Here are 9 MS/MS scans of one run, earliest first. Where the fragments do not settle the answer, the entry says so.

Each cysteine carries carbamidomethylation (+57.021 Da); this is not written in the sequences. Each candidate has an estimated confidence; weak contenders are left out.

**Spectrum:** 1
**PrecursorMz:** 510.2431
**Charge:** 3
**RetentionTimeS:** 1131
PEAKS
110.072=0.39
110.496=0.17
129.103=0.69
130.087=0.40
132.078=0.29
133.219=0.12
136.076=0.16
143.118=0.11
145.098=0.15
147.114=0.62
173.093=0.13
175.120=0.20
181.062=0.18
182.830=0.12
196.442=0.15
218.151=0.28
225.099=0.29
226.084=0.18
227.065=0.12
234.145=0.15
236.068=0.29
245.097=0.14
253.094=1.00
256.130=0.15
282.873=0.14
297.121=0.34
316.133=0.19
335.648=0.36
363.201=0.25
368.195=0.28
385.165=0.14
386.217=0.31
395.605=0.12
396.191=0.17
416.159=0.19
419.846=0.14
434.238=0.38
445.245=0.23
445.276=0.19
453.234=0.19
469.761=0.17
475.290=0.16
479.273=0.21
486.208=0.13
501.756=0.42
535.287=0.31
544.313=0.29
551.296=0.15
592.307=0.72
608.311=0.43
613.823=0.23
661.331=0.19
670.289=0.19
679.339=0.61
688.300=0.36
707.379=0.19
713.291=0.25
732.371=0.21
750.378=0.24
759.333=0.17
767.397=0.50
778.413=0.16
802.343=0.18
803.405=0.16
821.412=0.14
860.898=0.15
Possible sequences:
#1 M(+15.99)PASTTTAASGTATSR with an M+2 precursor: highly likely
#2 MP(+15.99)ASTTTAASGTATSR with an M+2 precursor: less likely
Positional isomers that this scan does not fully resolve.
Formula: C59H103N19O26S; Theoretical neutral mass: 1525.7042 Da; Share of listed intensity explained: 27%; Protein's organism: Sparus aurata; Measured neutral mass: 1527.707 Da (M+2 peak)
Fragment annotation for the first candidate:
- y1 +R, 175.12
- y3 +TS, 363.20
- y4 +A, 434.24
- y5 +T, 535.29
- y6 +G, 592.31
- y7 +S, 679.34
- y8 +A, 750.38
- y9 +A, 821.41
- b2 +M(+15.99)P, 245.10
- b3 +A, 316.13
- y7-H2O, 661.33
- y8-H2O, 732.37
- y9-H2O, 803.41
- b5-H2O, 486.21
- b7-H2O, 688.30
- b8-H2O, 759.33
- int. PAS, 256.13

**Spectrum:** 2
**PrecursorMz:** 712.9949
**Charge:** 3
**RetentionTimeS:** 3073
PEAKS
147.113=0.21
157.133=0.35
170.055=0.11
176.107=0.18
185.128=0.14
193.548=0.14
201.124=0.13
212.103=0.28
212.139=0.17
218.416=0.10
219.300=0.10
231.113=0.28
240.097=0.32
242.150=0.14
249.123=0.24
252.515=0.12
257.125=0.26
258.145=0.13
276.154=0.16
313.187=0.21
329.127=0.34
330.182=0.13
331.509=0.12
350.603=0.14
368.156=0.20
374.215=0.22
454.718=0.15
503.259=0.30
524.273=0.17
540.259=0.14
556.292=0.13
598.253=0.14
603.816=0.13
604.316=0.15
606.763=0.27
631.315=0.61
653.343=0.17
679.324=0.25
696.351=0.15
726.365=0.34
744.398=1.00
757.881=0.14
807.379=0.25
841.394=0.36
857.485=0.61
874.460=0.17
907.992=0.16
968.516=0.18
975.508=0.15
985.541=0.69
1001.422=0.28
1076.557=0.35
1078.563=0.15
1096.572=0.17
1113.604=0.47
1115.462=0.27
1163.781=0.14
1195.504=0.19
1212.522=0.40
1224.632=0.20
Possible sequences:
#1 LPACPRQ(+0.98)TPNCDTTTFEK: more likely than not
#2 LPACPRQTPNCDTTTFEK with an M+1 precursor: less likely
The 1 Da shift has two readings: isotope or deamidation.
Measured neutral mass: 2135.963 Da
Fragment annotation for the first candidate:
- y1 +K, 147.11
- y2 +E, 276.15
- y4 +TF, 524.27
- y6 +TT, 726.37
- y7 +D, 841.39
- y8 +C, 1001.42
- y9 +N, 1115.46
- y10 +P, 1212.52
- y10++, 606.76
- y2-H2O, 258.15
- y10-NH3, 1195.50
- y10-NH3++, 598.25
- b7-NH3, 807.38
- b8-NH3++, 454.72
- int. PAC, 329.13

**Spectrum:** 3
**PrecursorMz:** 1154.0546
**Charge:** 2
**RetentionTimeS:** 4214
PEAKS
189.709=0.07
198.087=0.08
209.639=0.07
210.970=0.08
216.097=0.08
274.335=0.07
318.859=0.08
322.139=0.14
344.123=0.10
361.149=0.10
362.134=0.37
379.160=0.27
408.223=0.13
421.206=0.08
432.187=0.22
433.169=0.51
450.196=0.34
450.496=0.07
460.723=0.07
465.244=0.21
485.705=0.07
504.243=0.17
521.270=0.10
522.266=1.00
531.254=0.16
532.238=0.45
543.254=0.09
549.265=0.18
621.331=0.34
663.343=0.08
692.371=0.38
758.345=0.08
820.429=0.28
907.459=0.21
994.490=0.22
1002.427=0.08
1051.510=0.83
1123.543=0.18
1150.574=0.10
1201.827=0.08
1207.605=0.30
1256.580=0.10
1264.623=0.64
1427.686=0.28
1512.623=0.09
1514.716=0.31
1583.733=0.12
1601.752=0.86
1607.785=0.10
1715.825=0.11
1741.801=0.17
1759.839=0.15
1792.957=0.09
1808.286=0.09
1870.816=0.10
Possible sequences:
#1 QSYAVRSSYGGVGSSGAAVGGGGFK with an M+1 precursor: highly likely
Formula: C99H152N30O34; Theoretical neutral mass: 2305.1087 Da; Share of listed intensity explained: 79%; Protein's organism: Sparus aurata; Measured neutral mass: 2306.095 Da (M+1 peak)
Fragment annotation:
- y4, 408.22
- y5 +G, 465.24
- y6 +G, 522.27
- y7 +V, 621.33
- y8 +A, 692.37
- y10 +GA, 820.43
- y11 +S, 907.46
- y12 +S, 994.49
- y13 +G, 1051.51
- y14 +V, 1150.57
- y15 +G, 1207.61
- y16 +G, 1264.62
- y17 +Y, 1427.69
- y18 +S, 1514.72
- y19 +S, 1601.75
- b2 +QS, 216.10
- b3 +Y, 379.16
- b4 +A, 450.20
- b5 +V, 549.27
- y19-H2O, 1583.73
- b2-H2O, 198.09
- b3-H2O, 361.15
- b3-NH3, 362.13
- b4-H2O, 432.19
- b4-NH3, 433.17
- b5-H2O, 531.25
- b5-NH3, 532.24
- a5, 521.27
- int. SYA, 322.14
- int. SYAV, 421.21

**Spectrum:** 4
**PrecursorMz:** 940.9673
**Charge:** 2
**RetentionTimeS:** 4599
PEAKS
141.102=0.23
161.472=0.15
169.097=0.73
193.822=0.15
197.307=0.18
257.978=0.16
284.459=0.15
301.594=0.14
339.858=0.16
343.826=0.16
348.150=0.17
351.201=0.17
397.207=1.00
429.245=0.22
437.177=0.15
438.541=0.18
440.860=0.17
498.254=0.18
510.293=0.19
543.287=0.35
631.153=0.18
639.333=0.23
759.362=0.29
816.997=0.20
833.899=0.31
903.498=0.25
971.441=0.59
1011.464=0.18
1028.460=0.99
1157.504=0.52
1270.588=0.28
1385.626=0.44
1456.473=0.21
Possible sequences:
#1 LTPAIDIEGPDTN(+0.98)NQGPK: highly likely
#2 LTPAIDIEGPDTNN(+0.98)QGPK: less likely
Positional isomers that this scan does not fully resolve.
Formula: C80H129N21O31; Theoretical neutral mass: 1879.9163 Da; Share of listed intensity explained: 66%; Protein's organism: Sparus aurata; Measured neutral mass: 1879.920 Da
Fragment annotation for the first candidate:
- y4, 429.25
- y5 +N, 543.29
- y7 +TN(+0.98), 759.36
- y9 +PD, 971.44
- y10 +G, 1028.46
- y11 +E, 1157.50
- y12 +I, 1270.59
- y13 +D, 1385.63
- y16++ +PAI, 833.90
- int. PA-CO, 141.10
- int. PA, 169.10
- int. PAID, 397.21
- int. PAIDI, 510.29
- int. PAIDIE, 639.33

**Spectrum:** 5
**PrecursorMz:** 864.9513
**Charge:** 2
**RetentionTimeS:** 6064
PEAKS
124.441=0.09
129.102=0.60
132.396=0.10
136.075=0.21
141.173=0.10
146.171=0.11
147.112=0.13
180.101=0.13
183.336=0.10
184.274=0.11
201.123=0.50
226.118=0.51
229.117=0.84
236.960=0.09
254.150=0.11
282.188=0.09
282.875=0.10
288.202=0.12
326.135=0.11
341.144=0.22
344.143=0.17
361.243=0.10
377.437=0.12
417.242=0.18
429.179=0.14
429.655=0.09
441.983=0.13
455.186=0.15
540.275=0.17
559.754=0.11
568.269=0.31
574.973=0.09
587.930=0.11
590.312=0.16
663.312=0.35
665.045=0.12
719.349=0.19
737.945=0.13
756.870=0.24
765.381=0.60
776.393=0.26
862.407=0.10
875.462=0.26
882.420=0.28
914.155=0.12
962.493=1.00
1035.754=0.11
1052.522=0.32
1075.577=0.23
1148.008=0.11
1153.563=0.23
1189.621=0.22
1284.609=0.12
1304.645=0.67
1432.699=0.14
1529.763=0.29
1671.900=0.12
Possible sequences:
#1 AKPQDNLSVIMDEIR: almost certain
Formula: C73H125N21O25S; Theoretical neutral mass: 1727.8876 Da; Share of listed intensity explained: 44%; Protein's organism: Sparus aurata; Measured neutral mass: 1727.888 Da
Fragment annotation:
- y2 +IR, 288.20
- y3 +E, 417.24
- y5 +MD, 663.31
- y6 +I, 776.39
- y7 +V, 875.46
- y8 +S, 962.49
- y9 +L, 1075.58
- y10 +N, 1189.62
- y11 +D, 1304.65
- y12 +Q, 1432.70
- y13 +P, 1529.76
- y13++, 765.38
- b5, 540.28
- y13-NH3++, 756.87
- b11-H2O++, 590.31
- int. PQD, 341.14
- int. PQDN, 455.19
- int. PQDNL, 568.27

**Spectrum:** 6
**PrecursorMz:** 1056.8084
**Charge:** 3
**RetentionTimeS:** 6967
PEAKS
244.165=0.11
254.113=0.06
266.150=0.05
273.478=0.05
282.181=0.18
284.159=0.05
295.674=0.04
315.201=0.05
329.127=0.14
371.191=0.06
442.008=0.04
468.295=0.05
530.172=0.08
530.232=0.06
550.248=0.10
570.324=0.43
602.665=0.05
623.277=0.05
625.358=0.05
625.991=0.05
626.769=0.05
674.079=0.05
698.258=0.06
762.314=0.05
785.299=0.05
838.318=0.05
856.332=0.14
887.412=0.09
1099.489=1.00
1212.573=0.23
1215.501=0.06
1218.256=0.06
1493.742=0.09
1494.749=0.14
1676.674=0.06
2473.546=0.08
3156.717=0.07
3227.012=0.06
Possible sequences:
#1 SSPVSMDYSNFGTAACPAIIPDDSDPASAPK: highly likely
Formula: C135H206N34O50S2; Theoretical neutral mass: 3167.4063 Da; Share of listed intensity explained: 70%; Protein's organism: Sparus aurata; Measured neutral mass: 3167.403 Da
Fragment annotation:
- y2 +PK, 244.17
- y3 +A, 315.20
- y6 +PAS, 570.32
- y9 +DSD, 887.41
- y11 +PD, 1099.49
- y11++, 550.25
- y12 +I, 1212.57
- y15 +PAI, 1493.74
- b4, 371.19
- b11, 1215.50
- b3-H2O, 254.11
- int. SPV-H2O, 266.15
- int. PAI, 282.18
- int. SPV, 284.16
- int. ACP, 329.13
- int. PDDSD, 530.17
- y15 isotope, 1494.75

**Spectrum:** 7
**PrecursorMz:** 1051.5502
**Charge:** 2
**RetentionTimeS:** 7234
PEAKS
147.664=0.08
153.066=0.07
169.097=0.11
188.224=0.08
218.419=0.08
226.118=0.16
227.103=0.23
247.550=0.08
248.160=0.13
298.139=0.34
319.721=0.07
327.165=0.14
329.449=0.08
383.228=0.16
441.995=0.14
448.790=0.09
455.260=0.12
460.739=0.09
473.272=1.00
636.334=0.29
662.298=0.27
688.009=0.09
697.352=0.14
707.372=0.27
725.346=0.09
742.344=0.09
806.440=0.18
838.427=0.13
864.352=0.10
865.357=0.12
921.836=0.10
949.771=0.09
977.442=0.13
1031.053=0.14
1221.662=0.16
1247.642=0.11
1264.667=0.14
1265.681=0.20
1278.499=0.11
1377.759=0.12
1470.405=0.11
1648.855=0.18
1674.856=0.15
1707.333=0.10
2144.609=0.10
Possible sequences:
#1 APEIGGEALGRMLVAYPQTK with an M+1 precursor: highly likely
Formula: C93H153N25O28S; Theoretical neutral mass: 2100.1038 Da; Share of listed intensity explained: 42%; Protein's organism: Sparus aurata; Measured neutral mass: 2101.086 Da (M+1 peak)
Fragment annotation:
- y2 +TK, 248.16
- y4 +PQ, 473.27
- y5 +Y, 636.33
- y6 +A, 707.37
- y7 +V, 806.44
- b2 +AP, 169.10
- b3 +E, 298.14
- b8, 725.35
- b9 +L, 838.43
- y4-H2O, 455.26
- a8, 697.35
- int. PQT, 327.17

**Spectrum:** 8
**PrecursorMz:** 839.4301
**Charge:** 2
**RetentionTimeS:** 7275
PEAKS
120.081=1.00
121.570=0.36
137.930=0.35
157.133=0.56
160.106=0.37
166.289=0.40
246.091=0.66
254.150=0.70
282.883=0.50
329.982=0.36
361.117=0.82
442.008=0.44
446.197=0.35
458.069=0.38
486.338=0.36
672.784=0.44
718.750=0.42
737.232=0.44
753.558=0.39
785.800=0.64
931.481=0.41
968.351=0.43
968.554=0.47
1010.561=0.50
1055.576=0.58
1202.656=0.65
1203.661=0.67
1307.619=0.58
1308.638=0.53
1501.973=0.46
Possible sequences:
#1 NMDIFSEPVAVANLR with an M+2 precursor: highly likely
Formula: C73H118N20O23S; Theoretical neutral mass: 1674.8399 Da; Share of listed intensity explained: 32%; Measured neutral mass: 1676.846 Da (M+2 peak)
Fragment annotation:
- y9, 968.55
- y10 +S, 1055.58
- y11 +F, 1202.66
- b2 +NM, 246.09
- b3 +D, 361.12
- immonium F, 120.08
- y11 isotope, 1203.66

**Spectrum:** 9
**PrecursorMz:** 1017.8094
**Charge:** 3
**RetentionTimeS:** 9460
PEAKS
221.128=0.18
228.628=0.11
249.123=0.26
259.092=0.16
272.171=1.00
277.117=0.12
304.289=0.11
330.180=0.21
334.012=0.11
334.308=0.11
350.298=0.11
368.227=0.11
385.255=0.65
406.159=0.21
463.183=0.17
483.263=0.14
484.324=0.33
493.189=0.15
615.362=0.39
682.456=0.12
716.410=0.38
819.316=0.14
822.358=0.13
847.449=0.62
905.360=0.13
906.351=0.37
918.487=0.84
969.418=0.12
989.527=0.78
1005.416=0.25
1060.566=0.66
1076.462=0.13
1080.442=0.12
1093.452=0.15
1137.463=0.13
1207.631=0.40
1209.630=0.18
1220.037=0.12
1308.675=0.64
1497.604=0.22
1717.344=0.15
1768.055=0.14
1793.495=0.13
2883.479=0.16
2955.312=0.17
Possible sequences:
#1 SLDM(+15.99)DGN(+0.98)GVVSFEEFVTFAAAMTMVLPR: highly likely
Formula: C134H207N31O44S3; Theoretical neutral mass: 3050.4075 Da; Share of listed intensity explained: 74%; Protein's organism: Sparus aurata; Measured neutral mass: 3050.406 Da
Fragment annotation:
- y2 +PR, 272.17
- y3 +L, 385.26
- y4 +V, 484.32
- y5 +M, 615.36
- y6 +T, 716.41
- y7 +M, 847.45
- y8 +A, 918.49
- y9 +A, 989.53
- y10 +A, 1060.57
- y11 +F, 1207.63
- y12 +T, 1308.68
- b4, 463.18
- b9, 906.35
- b10 +V, 1005.42
- b14, 1497.60
- y3-NH3, 368.23
- int. TF-CO, 221.13
- int. TF, 249.12
- int. EE, 259.09
- int. FE, 277.12
- int. FEE, 406.16
- int. SFEE, 493.19

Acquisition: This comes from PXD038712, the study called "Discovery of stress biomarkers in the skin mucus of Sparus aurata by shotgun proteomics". Sampled organism(s): Sparus aurata. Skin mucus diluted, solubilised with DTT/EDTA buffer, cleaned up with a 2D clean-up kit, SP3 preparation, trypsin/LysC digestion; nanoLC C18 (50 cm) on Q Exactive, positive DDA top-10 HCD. The sample: material: skin mucus; treatment: hypoxia. Protein cleavage by trypsin. The instrument was Q Exactive.